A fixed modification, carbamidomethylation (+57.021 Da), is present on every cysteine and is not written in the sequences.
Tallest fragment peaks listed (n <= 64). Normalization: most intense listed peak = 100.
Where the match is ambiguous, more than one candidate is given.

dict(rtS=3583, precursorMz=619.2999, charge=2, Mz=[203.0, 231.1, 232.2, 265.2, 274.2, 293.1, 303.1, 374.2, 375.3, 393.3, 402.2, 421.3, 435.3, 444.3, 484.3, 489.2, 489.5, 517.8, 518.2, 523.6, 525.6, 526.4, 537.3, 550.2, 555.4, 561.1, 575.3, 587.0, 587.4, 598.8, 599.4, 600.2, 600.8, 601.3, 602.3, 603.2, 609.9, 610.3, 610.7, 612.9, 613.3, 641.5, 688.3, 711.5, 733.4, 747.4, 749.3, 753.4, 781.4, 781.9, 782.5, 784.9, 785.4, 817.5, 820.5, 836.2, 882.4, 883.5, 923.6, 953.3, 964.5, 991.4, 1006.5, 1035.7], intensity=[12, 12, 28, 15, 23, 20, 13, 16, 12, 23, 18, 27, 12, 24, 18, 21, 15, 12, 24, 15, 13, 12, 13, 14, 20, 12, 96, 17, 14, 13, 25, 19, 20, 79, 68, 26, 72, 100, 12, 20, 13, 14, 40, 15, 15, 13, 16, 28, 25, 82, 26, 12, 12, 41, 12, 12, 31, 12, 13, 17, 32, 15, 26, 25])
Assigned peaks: 232.2 [y2+ +GR] | 402.2 [y4+ +GI] | 489.2 [y5+ +S] | 688.3 [y7+ +AQ] | 817.5 [y8+ +E] | 964.5 [y9+ +F] | 1035.7 [y10+ +A] | 274.2 [b3+ +MAA] | 421.3 [b4+ +F] | 550.2 [b5+ +E] | 1006.5 [b10+] | 599.4 [y6-H2O+] | 393.3 [a4+] | 610.3 [precursor-H2O++]
Putative peptide: MAAFEAQSGIGR - firm
Mods: none
Monoisotopic mass: 1236.5921 Da
Precursor mass error: -5.5 ppm
Bonds covered: 7 of 11
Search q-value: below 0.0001
Protein match: PKZILLA-1 giant polyketide synthase (PKZILLA-1, A0AB34IYJ6)
Residues: 10753-10764
Species: Prymnesium parvum
Order taken from the database: M1-A2, A6-Q7, G9-I10, G11-R12

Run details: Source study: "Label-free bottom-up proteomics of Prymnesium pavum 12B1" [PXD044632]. Sample organism: Prymnesium parvum. Proteins were proteolysed with trypsin. Peptides were fragmented with CID and the spectra were recorded on Orbitrap Fusion. Fragments were measured at unit resolution, so match them within 0.5 m/z.